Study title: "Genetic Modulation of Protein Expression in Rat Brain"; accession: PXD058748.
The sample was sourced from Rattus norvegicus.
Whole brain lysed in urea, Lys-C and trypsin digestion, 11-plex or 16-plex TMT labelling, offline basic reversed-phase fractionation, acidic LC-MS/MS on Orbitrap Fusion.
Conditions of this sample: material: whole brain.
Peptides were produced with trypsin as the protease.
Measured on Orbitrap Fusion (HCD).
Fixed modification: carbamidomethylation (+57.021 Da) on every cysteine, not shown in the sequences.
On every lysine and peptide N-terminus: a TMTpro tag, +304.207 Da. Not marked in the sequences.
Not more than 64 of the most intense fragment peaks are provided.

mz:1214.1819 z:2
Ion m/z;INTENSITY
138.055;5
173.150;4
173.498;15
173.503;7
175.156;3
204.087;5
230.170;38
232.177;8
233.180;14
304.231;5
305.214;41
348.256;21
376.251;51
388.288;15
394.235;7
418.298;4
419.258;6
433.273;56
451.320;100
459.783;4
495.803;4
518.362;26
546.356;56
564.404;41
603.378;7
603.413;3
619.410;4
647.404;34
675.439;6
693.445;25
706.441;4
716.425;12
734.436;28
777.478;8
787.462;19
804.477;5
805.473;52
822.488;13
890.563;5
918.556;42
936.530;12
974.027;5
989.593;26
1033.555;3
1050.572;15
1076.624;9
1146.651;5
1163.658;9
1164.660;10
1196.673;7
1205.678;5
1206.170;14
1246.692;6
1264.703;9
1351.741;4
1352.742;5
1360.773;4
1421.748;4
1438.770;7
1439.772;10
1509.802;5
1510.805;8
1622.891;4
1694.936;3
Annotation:
* 451.32 = y1 +K
* 564.40 = y2 +L
* 693.45 = y3 +E
* 822.49 = y4 +E
* 936.53 = y5 +N
* 1050.57 = y6 +N
* 1351.74 = y9 +STL
* 1438.77 = y10 +S
* 1509.80 = y11 +A
* 1622.89 = y12 +L
* 376.25 = b1 +A
* 433.27 = b2 +G
* 546.36 = b3 +I
* 647.40 = b4 +T
* 734.44 = b5 +S
* 805.47 = b6 +A
* 918.56 = b7 +L
* 989.59 = b8 +A
* 1076.62 = b9 +S
* 1163.66 = b10 +S
* 1264.70 = b11 +T
* 675.44 = y3-H2O
* 804.48 = y4-H2O
* 1033.56 = y6-NH3
* 1421.75 = y10-NH3
* 716.43 = b5-H2O
* 787.46 = b6-H2O
* 1246.69 = b11-H2O
* 348.26 = a1
* 518.36 = a3
* 619.41 = a4
* 706.44 = a5
* 777.48 = a6
* 890.56 = a7
* 1205.68 = prec-NH3++
* 305.21 = tag ion
* 1164.66 = b10 iso1
* 1352.74 = y9 iso1
* 1439.77 = y10 iso1
* 1510.81 = y11 iso1
Likeliest peptide: AGITSALASSTLNNEELK
Confidence: 0.99
Alternatives: none
Elemental formula: C92[13C]14H181N23[15N]4O36
Theoretical neutral mass: 2426.3514 Da
Matched intensity: 81%
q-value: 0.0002
Measured neutral mass: 2426.349 Da
Residues the ladder does not order: none